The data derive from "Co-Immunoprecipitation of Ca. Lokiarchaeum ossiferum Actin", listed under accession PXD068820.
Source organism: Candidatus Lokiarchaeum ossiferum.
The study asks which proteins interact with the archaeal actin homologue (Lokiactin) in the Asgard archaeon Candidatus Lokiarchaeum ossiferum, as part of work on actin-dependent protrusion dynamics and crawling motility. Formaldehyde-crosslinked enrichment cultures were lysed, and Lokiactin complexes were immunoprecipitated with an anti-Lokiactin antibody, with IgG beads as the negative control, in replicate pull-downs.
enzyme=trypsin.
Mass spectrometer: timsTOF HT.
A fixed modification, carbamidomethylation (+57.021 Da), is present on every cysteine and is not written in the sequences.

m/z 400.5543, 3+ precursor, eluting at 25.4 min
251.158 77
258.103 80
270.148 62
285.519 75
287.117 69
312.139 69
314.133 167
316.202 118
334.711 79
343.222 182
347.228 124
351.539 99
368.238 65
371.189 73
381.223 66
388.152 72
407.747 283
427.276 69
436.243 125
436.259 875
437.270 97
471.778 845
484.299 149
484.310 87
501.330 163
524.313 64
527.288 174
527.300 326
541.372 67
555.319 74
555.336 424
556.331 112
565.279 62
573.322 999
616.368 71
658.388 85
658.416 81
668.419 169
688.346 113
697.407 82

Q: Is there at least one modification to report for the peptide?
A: Negative.

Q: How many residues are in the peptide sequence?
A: Its length is 11 residues.

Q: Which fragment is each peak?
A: {"501.330": "y4+", "343.222": "y6++ +LA", "407.747": "y7++ +E", "436.259": "y8++ +G", "471.778": "y9++ +A", "427.276": "y3-NH3+", "484.299": "y4-NH3+", "555.336": "y5-NH3+", "668.419": "y6-NH3+", "334.711": "y6-NH3++", "527.288": "y10-NH3++"}

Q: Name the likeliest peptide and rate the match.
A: EQAGELAGLRR
Reliability: 0.99

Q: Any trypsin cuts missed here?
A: The enzyme failed to cut after R10, giving a count of 1.

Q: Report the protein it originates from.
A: threonine--tRNA ligase (NEF87_001418, A0ABY6HNP2), residues 374 to 384.